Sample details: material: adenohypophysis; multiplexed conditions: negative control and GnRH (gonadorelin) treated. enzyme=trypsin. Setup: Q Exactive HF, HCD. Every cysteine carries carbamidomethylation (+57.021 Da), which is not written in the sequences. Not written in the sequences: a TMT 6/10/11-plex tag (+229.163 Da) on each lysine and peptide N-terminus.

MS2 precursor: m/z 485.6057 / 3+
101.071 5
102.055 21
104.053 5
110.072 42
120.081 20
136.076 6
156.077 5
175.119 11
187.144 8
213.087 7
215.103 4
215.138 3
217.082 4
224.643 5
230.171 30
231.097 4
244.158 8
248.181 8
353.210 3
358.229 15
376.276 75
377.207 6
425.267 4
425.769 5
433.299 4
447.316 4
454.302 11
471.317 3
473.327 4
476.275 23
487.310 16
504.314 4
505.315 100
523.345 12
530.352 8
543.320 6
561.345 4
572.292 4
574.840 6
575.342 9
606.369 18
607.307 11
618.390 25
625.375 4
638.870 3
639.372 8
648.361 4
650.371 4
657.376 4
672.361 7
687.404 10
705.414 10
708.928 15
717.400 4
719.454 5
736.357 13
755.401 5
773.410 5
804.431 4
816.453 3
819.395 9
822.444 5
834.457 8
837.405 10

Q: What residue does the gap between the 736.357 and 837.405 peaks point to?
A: Measured gap 101.048 versus residue mass 101.048: a match to threonine (T).

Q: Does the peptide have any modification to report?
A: Yes, it carries oxidation on M1.

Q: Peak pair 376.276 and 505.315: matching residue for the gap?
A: Spacing 129.039 -> glutamate (E), residue mass 129.043.

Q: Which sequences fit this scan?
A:
#1 M[Oxidation]VMETIEK (prob. 99%)

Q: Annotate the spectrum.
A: 376.276 -> y(1); 505.315 -> y(2); 719.454 -> y(4); 377.207 -> b(1); 476.275 -> b(2); 607.307 -> b(3); 736.357 -> b(4); 837.405 -> b(5); 487.310 -> y(2)-H2O; 244.158 -> y(2)-H2O 2+; 543.320 -> b(3)-CH4SO; 672.361 -> b(4)-CH4SO; 773.410 -> b(5)-CH4SO; 819.395 -> b(5)-H2O; 102.055 -> immonium E; 104.053 -> immonium M; 230.171 -> cleaved tag

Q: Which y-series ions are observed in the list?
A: y1, y2 and y4.

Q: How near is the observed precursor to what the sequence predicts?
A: Since the calculated m/z is 485.6048, the error works out to +1.8 ppm.